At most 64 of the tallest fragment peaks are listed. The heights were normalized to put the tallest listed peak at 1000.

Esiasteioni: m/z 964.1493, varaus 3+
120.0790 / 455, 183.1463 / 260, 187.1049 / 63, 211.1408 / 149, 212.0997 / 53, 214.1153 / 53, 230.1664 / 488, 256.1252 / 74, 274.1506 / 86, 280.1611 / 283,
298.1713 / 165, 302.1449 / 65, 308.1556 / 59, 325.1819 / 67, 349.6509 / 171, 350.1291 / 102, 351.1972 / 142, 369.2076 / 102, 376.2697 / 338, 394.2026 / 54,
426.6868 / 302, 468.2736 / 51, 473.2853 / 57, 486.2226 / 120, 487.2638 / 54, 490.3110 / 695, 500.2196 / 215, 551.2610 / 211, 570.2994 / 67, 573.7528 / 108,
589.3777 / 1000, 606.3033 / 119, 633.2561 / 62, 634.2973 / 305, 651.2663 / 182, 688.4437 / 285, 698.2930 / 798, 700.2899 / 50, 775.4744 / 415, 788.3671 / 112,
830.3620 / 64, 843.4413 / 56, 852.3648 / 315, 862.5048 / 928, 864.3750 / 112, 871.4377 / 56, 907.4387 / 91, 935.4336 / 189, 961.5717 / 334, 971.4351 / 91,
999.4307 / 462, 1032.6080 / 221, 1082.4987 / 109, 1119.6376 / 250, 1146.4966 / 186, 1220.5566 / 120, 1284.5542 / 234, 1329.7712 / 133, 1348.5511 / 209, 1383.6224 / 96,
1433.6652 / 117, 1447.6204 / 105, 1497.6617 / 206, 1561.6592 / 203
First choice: [TMT6plex]-SSM[Oxidation]M[Oxidation]PGFFSDVNPLSAVSSVVNK[TMT6plex]
Certainty: confident, 99%
Molecular formula: C121[13C]8H206N28[15N]2O40S2
Calculated mass: 2889.4658 Da
Explained intensity: 83%
Bonds covered: 17 of 22
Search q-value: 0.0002
Source protein: Protein piccolo (Pclo, Q9QYX7)
Location: 147-169
Precursor neutral mass: 2889.426 Da
Residues whose order the peaks leave open: S1-M3, P5-G6, S9-D10, P13-L14
Peaks accounted for: 120.0790 is immonium F; 183.1463 is internal-PL-CO; 187.1049 is internal-VS; 211.1408 is internal-PL; 212.0997 is internal-NP; 214.1153 is internal-VN; 230.1664 is whole tag; 280.1611 is internal-PLS-H2O; 298.1713 is internal-PLS; 302.1449 is internal-PGF; 325.1819 is internal-NPL; 350.1291 is internal-FSD; 369.2076 is internal-PLSA; 376.2697 is y1; 468.2736 is internal-PLSAV; 473.2853 is y2-NH3; 487.2638 is b3-CH4SO; 490.3110 is y2; 551.2610 is b3; 589.3777 is y3; 634.2973 is b4-CH4SO; 651.2663 is internal-PGFFSD; 688.4437 is y4; 698.2930 is b4; 775.4744 is y5; 788.3671 is b6-CH4SO; 852.3648 is b6; 862.5048 is y6; 935.4336 is b7-CH4SO; 961.5717 is y7; 971.4351 is a7; 999.4307 is b7; 1032.6080 is y8; 1082.4987 is b8-CH4SO; 1119.6376 is y9; 1146.4966 is b8; 1284.5542 is b10-CH4SO; 1329.7712 is y11; 1348.5511 is b10; 1383.6224 is b11-CH4SO; 1447.6204 is b11; 1497.6617 is b12-CH4SO; 1561.6592 is b12

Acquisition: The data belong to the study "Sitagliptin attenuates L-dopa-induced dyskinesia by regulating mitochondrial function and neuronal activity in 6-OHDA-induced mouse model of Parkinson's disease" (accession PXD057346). The sample comes from Mus musculus. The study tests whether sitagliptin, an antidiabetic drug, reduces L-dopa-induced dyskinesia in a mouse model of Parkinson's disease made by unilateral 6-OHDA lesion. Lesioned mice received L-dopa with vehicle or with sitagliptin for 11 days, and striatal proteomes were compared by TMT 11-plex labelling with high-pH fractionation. Experimental condition: run type: fraction series; material: striatum; mixed conditions: vehicle + L-dopa and sitagliptin + L-dopa; fraction: fraction 03. Protease for the digest: trypsin. The instrument was Orbitrap Exploris 240, and the fragmentation method was HCD.